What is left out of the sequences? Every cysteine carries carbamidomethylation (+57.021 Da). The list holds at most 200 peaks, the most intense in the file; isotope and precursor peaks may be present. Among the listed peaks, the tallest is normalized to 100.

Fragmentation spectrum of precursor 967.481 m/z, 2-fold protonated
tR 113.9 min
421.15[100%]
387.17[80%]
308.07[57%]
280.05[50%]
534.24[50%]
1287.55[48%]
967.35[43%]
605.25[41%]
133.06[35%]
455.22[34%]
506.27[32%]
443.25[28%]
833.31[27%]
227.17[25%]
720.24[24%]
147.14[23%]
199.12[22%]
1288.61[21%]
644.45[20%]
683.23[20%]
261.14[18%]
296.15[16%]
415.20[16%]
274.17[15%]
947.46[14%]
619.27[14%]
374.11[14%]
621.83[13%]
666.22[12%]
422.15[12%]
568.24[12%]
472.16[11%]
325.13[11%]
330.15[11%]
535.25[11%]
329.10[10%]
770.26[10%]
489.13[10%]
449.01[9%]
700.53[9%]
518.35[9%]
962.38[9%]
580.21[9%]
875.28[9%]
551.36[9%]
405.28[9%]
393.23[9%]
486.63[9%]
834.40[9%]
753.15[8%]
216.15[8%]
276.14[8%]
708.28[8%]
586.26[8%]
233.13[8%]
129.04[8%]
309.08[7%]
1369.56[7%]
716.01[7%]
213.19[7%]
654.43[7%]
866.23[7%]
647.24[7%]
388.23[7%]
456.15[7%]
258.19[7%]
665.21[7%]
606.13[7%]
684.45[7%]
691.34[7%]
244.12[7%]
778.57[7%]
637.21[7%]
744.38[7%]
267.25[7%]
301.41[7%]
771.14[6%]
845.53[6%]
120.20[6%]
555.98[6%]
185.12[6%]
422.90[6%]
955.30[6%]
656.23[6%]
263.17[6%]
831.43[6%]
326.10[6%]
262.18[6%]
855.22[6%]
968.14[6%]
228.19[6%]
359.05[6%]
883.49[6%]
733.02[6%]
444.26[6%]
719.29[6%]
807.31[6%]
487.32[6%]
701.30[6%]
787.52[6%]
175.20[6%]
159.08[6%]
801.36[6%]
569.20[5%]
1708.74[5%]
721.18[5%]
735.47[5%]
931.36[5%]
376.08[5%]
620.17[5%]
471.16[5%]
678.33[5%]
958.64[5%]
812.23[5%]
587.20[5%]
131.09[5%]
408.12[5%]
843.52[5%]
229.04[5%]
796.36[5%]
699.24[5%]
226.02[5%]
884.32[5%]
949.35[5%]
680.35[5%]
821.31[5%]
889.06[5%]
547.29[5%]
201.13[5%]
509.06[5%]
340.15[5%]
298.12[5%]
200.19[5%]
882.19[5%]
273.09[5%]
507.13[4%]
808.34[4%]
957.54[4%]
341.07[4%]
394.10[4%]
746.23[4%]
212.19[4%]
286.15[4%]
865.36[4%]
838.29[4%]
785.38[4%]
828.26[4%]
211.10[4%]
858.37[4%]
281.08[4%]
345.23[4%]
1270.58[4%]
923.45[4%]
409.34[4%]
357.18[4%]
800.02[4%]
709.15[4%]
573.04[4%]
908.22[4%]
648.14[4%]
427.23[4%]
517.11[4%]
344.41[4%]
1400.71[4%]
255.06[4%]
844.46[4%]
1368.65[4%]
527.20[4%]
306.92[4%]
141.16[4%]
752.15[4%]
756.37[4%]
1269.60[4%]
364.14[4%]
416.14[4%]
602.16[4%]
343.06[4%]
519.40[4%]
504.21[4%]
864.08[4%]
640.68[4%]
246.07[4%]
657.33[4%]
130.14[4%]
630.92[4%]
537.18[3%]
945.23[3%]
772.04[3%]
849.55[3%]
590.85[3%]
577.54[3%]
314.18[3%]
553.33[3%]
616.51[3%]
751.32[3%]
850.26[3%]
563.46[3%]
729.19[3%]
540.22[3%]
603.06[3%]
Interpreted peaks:
* 129.04 = y_1-H2O
* 147.14 = y_1
* 199.12 = a_2
* 227.17 = b_2
* 276.14 = y_2
* 387.17 = b_3
* 388.23 = b_3 isotope
* 405.28 = y_3
* 506.27 = a_4
* 518.35 = y_4
* 519.40 = y_4 isotope
* 534.24 = b_4
* 535.25 = b_4 isotope
* 605.25 = y_5
* 606.13 = y_5 isotope
* 619.27 = a_5
* 644.45 = y_11^2+
* 647.24 = b_5
* 648.14 = b_5 isotope
* 720.24 = y_6
* 721.18 = y_6 isotope
* 744.38 = b_6
* 833.31 = y_7
* 834.40 = y_7 isotope
* 858.37 = b_7
* 962.38 = y_8
* 1270.58 = y_11-NH3
* 1287.55 = y_11
* 1288.61 = y_11 isotope
* 1400.71 = y_12
Best hit: LLCFLPNNELDSLEEK (99%)
Mods: only the fixed ones; Elemental formula: C85H136N20O29S; Bond coverage: 14 of 15; From protein: E3 ubiquitin-protein ligase listerin (Ltn1, Q6A009); Neutral mass: 1932.947 Da; Stretches of unproven order: none

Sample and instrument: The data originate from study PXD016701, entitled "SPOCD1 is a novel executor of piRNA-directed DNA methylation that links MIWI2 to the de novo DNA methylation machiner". The analysed material came from Mus musculus. Proteins were subjected to digestion with trypsin. Setup: Orbitrap Fusion Lumos, HCD. Fragment tolerance: 0.5 m/z.